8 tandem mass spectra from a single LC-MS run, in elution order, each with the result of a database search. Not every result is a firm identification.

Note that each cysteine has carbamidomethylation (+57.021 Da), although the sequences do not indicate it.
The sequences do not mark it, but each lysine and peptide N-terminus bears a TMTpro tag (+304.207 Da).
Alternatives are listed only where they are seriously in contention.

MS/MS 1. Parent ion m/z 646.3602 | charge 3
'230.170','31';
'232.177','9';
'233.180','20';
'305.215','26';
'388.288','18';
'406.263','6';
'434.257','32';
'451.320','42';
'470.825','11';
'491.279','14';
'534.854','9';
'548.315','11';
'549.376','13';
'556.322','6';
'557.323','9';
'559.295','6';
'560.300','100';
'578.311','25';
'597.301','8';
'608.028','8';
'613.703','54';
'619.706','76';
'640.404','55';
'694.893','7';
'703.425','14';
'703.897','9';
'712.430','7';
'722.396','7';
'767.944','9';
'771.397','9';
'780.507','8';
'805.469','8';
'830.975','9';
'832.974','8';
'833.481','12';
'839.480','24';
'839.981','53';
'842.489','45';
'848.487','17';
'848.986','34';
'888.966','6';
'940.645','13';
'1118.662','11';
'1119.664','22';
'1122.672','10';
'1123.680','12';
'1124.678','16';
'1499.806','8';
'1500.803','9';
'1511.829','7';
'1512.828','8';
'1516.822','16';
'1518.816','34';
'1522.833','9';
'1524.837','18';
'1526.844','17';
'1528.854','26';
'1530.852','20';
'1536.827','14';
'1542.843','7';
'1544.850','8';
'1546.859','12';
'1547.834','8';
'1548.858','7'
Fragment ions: 560.30 [b3-98] | 640.40 [y6(2+)] | 613.70 [prec-98(3+)] | 451.32 [y1] | 434.26 [b1] | 305.22 [cleaved tag] | 491.28 [b2] | 703.43 [y8-98(2+)] | 940.65 [y3] | 470.83 [y3(2+)] | 534.85 [y4(2+)] | 771.40 [b5-98] | 694.89 [b8-98(2+)] | 406.26 [a1]
Top hit: EGS(ph)PNQGKK, near certain
Monoisotopic mass: 1936.0601 Da
Precursor error: -0.7 ppm
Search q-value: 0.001
Organism: Homo sapiens
Residues whose order the peaks leave open: P4-N5, G7-K8

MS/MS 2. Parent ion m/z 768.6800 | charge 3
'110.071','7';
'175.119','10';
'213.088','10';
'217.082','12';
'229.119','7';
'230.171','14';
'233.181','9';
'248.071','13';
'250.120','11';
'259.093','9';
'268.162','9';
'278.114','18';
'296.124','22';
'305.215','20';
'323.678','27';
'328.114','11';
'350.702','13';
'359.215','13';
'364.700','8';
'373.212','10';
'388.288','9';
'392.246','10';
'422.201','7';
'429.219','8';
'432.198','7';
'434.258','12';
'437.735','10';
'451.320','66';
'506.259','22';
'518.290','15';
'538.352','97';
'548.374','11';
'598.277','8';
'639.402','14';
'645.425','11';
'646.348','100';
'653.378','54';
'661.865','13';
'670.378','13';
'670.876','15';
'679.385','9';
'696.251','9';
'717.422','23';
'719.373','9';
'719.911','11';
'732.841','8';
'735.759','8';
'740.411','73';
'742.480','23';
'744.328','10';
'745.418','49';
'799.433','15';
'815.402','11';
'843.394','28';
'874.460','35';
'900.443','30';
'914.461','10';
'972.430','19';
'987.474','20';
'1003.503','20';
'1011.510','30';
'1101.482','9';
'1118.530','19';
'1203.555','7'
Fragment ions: 646.35 [b4-98] | 538.35 [y2] | 740.41 [y4] | 451.32 [y1] | 653.38 [y3] | 745.42 [b5-98] | 874.46 [b6-98] | 900.44 [y5] | 843.39 [b5] | 305.22 [cleaved tag] | 987.47 [y6] | 1003.50 [b7-98] | 1118.53 [b8-98] | 972.43 [b6] | 518.29 [b3-98] | 248.07 [int SC] | 217.08 [int DT] | 815.40 [a5] | 744.33 [b4] | 392.25 [b1] | 259.09 [int EE] | 1101.48 [b7] | 229.12 [int VE] | 1203.56 [y8]
Top hit: SGS(ph)QVEEDTSCSDSK, very likely
Monoisotopic mass: 2303.0121 Da
Precursor error: +2.6 ppm
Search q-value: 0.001
Organism: Homo sapiens
Residues whose order the peaks leave open: G2-Q4, D8-T9

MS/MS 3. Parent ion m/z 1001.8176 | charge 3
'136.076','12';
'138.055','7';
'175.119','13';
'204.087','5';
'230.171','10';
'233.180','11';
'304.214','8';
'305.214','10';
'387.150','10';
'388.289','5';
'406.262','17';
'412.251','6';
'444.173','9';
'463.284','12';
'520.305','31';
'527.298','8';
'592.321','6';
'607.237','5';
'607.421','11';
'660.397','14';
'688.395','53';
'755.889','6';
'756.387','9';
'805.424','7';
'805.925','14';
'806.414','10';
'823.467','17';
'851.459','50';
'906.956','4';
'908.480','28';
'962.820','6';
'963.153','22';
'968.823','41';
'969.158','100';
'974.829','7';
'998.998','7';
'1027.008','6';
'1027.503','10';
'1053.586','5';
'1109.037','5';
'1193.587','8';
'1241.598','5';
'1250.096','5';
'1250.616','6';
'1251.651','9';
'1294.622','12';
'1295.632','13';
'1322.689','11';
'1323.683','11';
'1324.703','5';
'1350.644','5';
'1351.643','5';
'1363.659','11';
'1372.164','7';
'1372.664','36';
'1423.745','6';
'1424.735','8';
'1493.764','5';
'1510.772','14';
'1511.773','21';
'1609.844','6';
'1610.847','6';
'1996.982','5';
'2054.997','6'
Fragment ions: 688.40 [b5] | 851.46 [b6] | 520.31 [b3] | 908.48 [b7] | 1511.77 [y11-98 M+1] | 823.47 [a6] | 406.26 [b1] | 1510.77 [y11-98] | 660.40 [a5] | 805.93 [y12-98(2+) M+1] | 175.12 [y1] | 1295.63 [b11 M+1] | 1294.62 [b11] | 463.28 [b2] | 136.08 [imm(Y)] | 607.42 [y2] | 1323.68 [y9-98 M+1] | 1322.69 [y9-98] | 305.21 [cleaved tag] | 387.15 [int PSSD] | 1027.50 [y17-98(2+) M+1] | 756.39 [y11-98(2+) M+1] | 1251.65 [y8-98] | 304.21 [y2(2+)] | 527.30 [y6(2+)] | 805.42 [y12-98(2+)] | 1610.85 [y12-98 M+1] | 755.89 [y11-98(2+)] | 1027.01 [y17-98(2+)] | 412.25 [y4(2+)] | 1609.84 [y12-98] | 1423.75 [y10-98] | 1053.59 [y6]
Top hit: TGGPAYGPSSDVSTAS(ph)ETESEKR picked at isotope +2, very likely
Monoisotopic mass: 3000.4211 Da
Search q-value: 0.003
Organism: Homo sapiens
Residues whose order the peaks leave open: P4-A5, P8-D11, V12-E17, T18-E19, S20-E21

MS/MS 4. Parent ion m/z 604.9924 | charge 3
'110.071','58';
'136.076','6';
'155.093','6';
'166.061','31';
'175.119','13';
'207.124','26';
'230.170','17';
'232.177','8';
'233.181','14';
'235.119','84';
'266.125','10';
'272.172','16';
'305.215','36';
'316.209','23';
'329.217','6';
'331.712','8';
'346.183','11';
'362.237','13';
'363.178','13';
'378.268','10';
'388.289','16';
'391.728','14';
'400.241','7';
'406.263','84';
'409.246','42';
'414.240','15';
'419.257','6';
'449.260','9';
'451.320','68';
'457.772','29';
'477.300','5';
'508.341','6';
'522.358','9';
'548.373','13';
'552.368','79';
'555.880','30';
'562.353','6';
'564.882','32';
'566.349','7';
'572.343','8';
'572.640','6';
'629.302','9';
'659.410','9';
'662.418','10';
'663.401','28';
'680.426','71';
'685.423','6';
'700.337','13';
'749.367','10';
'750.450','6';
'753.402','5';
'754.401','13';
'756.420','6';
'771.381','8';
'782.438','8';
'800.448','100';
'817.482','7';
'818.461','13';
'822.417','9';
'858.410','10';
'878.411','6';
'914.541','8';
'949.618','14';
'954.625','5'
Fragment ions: 800.45 [b5-98] | 235.12 [int PH] | 406.26 [b1] | 552.37 [y2] | 680.43 [y3] | 451.32 [y1] | 110.07 [imm(H)] | 409.25 [y4(2+)] | 305.22 [cleaved tag] | 457.77 [y5(2+)] | 663.40 [y3-17] | 207.12 [int PH-28] | 363.18 [int PHQ] | 378.27 [a1] | 266.13 [int HQ] | 662.42 [y3-18] | 449.26 [y5-17(2+)] | 914.54 [y5] | 331.71 [y3-18(2+)] | 400.24 [y4-18(2+)] | 817.48 [y4] | 685.42 [b4-98]
Top hit: TPS(ph)LDPHQTK picked at isotope +1, near certain
Monoisotopic mass: 1810.9476 Da
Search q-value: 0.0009
Organism: Homo sapiens
Residues whose order the peaks leave open: P2-D5

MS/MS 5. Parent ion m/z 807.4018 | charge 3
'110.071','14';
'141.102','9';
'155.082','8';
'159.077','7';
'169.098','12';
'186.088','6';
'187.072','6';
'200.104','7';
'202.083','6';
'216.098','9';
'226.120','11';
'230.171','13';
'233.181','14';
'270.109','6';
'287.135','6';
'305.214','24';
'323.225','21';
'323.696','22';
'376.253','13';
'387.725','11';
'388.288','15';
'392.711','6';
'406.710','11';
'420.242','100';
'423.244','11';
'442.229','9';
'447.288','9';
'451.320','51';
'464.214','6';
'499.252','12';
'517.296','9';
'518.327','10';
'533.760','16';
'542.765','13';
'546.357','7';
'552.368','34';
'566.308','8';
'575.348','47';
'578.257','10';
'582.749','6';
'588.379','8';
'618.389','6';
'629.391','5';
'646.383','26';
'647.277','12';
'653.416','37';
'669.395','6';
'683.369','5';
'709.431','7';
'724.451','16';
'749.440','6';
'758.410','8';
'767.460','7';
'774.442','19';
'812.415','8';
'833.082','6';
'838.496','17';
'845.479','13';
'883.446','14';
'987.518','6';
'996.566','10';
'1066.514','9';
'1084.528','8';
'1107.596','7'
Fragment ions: 420.24 [b1] | 451.32 [y1] | 653.42 [y3] | 552.37 [y2] | 305.21 [cleaved tag] | 838.50 [y5] | 724.45 [y4] | 883.45 [b6-98] | 996.57 [y7] | 517.30 [b2] | 1084.53 [b8-98] | 812.42 [b5-98] | 1107.60 [y8-18] | 287.14 [int NAT] | 683.37 [b4-98]
Top hit: DPPS(ph)EANSIQ(deam)SANATTK, toss-up; DPPS(ph)EANSIQSANATTK picked at isotope +1, toss-up
A deamidated peptide is hard to tell from a heavier isotope of the unmodified one.
Organism: Homo sapiens

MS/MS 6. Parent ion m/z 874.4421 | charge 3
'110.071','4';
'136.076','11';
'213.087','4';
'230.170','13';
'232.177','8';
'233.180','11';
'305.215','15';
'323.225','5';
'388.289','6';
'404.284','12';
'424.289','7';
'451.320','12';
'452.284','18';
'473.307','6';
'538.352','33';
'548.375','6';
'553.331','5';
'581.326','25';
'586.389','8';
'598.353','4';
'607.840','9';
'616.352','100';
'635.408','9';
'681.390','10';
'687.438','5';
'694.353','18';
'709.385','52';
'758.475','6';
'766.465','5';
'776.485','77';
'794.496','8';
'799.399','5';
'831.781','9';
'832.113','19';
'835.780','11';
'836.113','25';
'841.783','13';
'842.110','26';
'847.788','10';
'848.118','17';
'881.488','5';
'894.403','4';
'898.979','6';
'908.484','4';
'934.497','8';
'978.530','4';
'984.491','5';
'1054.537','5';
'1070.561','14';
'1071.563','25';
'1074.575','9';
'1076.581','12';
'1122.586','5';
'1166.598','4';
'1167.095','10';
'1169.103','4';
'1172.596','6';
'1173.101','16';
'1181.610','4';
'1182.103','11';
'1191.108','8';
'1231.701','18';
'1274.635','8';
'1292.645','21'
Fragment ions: 616.35 [y8(2+)] | 709.39 [b3] | 538.35 [y2] | 842.11 [prec-98(3+) M+1] | 581.33 [b2] | 1292.65 [b9-98] | 694.35 [int PPRDLD] | 1231.70 [y8] | 452.28 [b1] | 305.22 [cleaved tag] | 841.78 [prec-98(3+)] | 451.32 [y1] | 681.39 [a3] | 607.84 [y8-17(2+)] | 934.50 [b5] | 424.29 [a1] | 1122.59 [b7] | 881.49 [y5] | 553.33 [a2] | 766.47 [y4]
Top hit: FEQPQTSST(ph)PPRDLDSK, likely; FEQPQTSS(ph)TPPRDLDSK, long shot; FEQPQTS(ph)STPPRDLDSK, long shot; FEQPQT(ph)SSTPPRDLDSK, long shot
These differ only in where the modification sits.
Organism: Homo sapiens

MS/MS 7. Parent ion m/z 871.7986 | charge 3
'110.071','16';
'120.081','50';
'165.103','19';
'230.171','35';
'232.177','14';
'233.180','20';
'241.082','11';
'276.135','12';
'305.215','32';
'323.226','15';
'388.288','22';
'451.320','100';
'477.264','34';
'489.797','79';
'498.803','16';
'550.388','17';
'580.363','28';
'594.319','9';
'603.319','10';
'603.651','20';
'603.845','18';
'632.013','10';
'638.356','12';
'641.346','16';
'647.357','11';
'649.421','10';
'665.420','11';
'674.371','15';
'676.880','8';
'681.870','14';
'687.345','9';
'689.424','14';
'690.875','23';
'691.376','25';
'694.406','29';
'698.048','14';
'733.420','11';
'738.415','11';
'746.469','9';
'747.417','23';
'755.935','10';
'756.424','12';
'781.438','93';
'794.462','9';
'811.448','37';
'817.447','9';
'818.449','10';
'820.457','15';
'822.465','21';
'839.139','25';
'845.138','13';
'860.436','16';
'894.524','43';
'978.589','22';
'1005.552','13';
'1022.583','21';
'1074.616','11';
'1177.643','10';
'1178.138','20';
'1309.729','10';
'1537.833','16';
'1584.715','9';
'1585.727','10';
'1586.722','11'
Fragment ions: 451.32 [y1] | 781.44 [y4] | 489.80 [b4-98(2+)] | 894.52 [y5] | 811.45 [b10-98(2+)] | 477.26 [b2] | 305.22 [cleaved tag] | 694.41 [y3] | 580.36 [y2] | 839.14 [prec-98(3+)] | 691.38 [b8-98(2+) M+1] | 690.88 [b8-98(2+)] | 747.42 [b9-98(2+)] | 978.59 [b4-98] | 1022.58 [y6] | 603.85 [b6-98(2+)] | 1537.83 [y11] | 860.44 [b10(2+)] | 1005.55 [y6-17] | 647.36 [b7-98(2+)] | 1309.73 [y9] | 687.35 [b7-18(2+)]
Top hit: GDKS(ph)PMSSLQISNEK, near certain
Monoisotopic mass: 2612.3703 Da
Precursor error: +1.4 ppm
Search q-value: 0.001
Organism: Homo sapiens
Residues whose order the peaks leave open: G1-D2, K3-S4, P5-M6, S7-L9

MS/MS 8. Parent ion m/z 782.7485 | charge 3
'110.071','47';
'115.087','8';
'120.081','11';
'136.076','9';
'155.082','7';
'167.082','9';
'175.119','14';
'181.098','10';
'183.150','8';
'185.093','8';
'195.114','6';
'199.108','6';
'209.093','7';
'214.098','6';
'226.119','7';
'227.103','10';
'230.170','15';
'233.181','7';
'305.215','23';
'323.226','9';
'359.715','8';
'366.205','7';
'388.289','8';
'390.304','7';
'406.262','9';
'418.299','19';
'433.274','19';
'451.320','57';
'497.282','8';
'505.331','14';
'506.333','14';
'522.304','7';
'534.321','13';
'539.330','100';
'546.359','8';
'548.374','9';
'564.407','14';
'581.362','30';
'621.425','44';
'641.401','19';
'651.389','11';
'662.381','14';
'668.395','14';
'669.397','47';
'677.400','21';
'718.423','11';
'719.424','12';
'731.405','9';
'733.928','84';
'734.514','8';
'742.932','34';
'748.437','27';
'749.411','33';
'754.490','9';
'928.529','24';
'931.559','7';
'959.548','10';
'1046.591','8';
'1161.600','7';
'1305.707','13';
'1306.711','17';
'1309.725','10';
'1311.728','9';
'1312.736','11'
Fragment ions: 451.32 [y1] | 621.43 [y3] | 749.41 [b4] | 305.22 [cleaved tag] | 662.38 [b3] | 564.41 [y2] | 534.32 [b2] | 959.55 [b6] | 406.26 [b1] | 731.41 [b4-18] | 734.51 [y4] | 931.56 [a6] | 1161.60 [b8]
Top hit: TQQSPISN(deam)GS(ph)PELGIK picked at isotope +1, very likely
Monoisotopic mass: 2344.2173 Da
Organism: Homo sapiens
Residues whose order the peaks leave open: P5-I6, S7-N8, G9-E12

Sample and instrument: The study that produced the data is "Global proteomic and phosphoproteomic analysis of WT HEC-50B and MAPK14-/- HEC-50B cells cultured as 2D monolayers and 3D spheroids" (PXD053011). The origin of the sample is Homo sapiens. CSK lysis, reduction/alkylation, LysC/trypsin digestion, TMTpro 16plex labelling, pooling, high pH reversed-phase fractionation, Fe-NTA phosphopeptide enrichment; nanoLC on Aurora C18, 100 min gradient, Orbitrap Exploris 480 turboTMTpro, HCD. The sample: strain: HEC-50B; material: cells; time: 12 days culture; extract: phosphopeptides (Fe-NTA enrichment); mixed conditions: wild type and MAPK14 knockout, 2D monolayer and 3D spheroid; fraction: 3. The peptides result from digestion with trypsin. The peptide ions were fragmented by HCD; the mass spectrometer was Orbitrap Exploris 480.